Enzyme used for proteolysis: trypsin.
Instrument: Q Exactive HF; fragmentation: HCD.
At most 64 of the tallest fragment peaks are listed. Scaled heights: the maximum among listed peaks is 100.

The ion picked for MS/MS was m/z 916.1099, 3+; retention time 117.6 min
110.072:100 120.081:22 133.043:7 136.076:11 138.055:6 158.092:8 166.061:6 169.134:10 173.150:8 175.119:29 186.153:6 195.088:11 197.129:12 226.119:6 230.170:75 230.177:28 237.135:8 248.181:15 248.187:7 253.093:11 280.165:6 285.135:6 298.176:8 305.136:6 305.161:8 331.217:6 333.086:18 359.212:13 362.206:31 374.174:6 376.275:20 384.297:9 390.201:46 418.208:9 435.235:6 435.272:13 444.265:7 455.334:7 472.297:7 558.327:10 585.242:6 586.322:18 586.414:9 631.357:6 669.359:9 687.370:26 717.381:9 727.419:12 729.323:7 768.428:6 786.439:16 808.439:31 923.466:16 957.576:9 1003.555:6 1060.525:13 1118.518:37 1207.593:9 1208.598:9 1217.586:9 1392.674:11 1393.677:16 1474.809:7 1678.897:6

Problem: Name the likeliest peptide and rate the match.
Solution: (+229.16)-C(+57.02)PVTVC(+57.02)GDVHGQFHDLMELFR
Match confidence: 0.99

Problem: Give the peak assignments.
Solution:
Imm-H 110.072
Imm-F 120.081
Imm-C(cam) 133.043
y_1-NH3 158.092
int. PV-CO 169.134
y_1 175.119
int. HG 195.088
int. PV 197.129
cleaved tag 230.170
int. VH 237.135
int. HD 253.093
int. PVT-H2O 280.165
int. FH 285.135
int. PVT 298.176
y_2-NH3 305.161
int. C(+57.02)GD 333.086
a_1 362.206
int. LME 374.174
b_1 390.201
y_3 435.272
a_3 558.327
b_3 586.322
b_4-H2O 669.359
b_4 687.370
b_5-H2O 768.428
b_5 786.439
y_6 808.439
y_7 923.466
y_8 1060.525
b_8 1118.518
y_9 1207.593
y_9 13C 1208.598
b_9 1217.586
y_11 1392.674
y_11 13C 1393.677

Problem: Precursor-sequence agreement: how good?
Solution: With a calculated m/z of 916.1082, the error comes to +1.8 ppm.

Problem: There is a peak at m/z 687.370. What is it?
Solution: m/z 687.370 is assigned as b_4, that is, the first 4 residues (CPVT), charge 1+.